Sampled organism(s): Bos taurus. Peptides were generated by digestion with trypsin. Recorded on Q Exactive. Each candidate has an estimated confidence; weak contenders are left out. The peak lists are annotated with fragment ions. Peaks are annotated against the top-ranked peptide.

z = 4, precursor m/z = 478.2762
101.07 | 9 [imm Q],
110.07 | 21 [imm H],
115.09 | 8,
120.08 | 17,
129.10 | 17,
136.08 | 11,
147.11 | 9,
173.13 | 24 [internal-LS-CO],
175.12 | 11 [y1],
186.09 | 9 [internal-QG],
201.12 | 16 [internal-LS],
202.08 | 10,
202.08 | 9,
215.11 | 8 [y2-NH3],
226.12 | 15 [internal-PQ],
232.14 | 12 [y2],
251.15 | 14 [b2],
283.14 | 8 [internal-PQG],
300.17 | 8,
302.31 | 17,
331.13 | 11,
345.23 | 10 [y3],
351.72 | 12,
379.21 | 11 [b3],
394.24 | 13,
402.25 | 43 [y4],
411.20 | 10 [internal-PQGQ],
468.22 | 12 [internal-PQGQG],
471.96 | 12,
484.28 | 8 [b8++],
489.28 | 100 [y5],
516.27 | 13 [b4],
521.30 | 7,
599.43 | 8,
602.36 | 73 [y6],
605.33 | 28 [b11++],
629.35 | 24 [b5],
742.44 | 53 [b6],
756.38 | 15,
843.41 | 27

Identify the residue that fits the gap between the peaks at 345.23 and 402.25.
A difference of 57.02 is observed; it matches glycine (G), residue mass 57.02.

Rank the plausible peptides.
  IHQHILPQGQGVLSGIGR: very strong, 99%

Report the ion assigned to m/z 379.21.
m/z 379.21 is labelled b3, which refers to the first 3 residues (IHQ), charge 1+.

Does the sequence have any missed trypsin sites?
Missed sites: 0.